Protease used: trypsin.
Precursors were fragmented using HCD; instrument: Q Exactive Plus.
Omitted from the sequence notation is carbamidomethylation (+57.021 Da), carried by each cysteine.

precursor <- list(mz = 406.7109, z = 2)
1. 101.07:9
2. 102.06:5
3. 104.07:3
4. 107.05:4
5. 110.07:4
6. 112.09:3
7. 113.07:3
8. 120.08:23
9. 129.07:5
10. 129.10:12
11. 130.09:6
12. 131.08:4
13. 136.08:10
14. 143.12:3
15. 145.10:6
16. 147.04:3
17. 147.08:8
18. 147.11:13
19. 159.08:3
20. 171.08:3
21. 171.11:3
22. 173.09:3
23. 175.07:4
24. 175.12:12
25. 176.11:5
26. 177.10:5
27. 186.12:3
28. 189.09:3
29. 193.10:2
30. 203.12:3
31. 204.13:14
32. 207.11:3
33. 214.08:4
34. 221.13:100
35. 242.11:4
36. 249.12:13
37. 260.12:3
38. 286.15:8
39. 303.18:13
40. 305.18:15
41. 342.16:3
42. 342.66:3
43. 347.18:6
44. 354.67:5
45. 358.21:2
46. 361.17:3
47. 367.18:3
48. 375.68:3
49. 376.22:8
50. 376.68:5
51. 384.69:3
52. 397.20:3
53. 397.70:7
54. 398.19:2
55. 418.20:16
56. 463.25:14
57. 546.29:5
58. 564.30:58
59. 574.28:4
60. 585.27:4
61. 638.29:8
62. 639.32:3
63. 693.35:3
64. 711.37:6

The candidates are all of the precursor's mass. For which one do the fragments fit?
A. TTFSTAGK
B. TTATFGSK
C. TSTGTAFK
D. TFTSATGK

The peptide is TFTSATGK (D). The b and y ions that match come to 5 for A, 2 for B, 3 for C and 8 for D.

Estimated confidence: 0.99
Labelled peaks: 147.11 y1 | 204.13 y2 | 305.18 y3 | 376.22 y4 | 463.25 y5 | 564.30 y6 | 711.37 y7 | 249.12 b2 | 129.10 y1-H2O | 130.09 y1-NH3 | 186.12 y2-H2O | 358.21 y4-H2O | 546.29 y6-H2O | 693.35 y7-H2O | 347.18 y7-H2O²⁺ | 221.13 a2 | 398.19 prec-NH3²⁺ | 131.08 int. SA-CO | 145.10 int. AT-CO | 159.08 int. SA | 171.08 int. TS-H2O | 173.09 int. AT | 189.09 int. TS | 242.11 int. TSA-H2O | 260.12 int. TSA | 361.17 int. TSAT | 120.08 Imm-F